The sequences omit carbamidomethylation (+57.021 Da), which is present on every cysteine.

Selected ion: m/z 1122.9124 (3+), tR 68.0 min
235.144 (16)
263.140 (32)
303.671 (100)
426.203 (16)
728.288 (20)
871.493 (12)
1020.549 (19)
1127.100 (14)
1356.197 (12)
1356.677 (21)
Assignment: YVYMVTNQDNVISGQAGGELDLKAQVGDLIR
Confidence: 0.60
Fragment assignments:
263.140	b2+
1020.549	y20++
235.144	a2+
426.203	b3+
1127.100	y22++
1356.197	y26++
871.493	y8+

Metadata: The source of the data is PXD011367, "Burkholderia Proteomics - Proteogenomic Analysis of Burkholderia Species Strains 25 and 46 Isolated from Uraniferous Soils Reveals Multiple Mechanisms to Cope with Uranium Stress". The material is from Burkholderia sp. H5.7(2011). Sample details: strain: SRS-46; genome: SAMN08567954; material: cells; treatment: uranyl nitrate; dose: 1000 µM uranium; time: 1 day; medium: 4 M medium with 0.04% yeast extract. Protease used: trypsin. Mass spectrometer used: Q Exactive.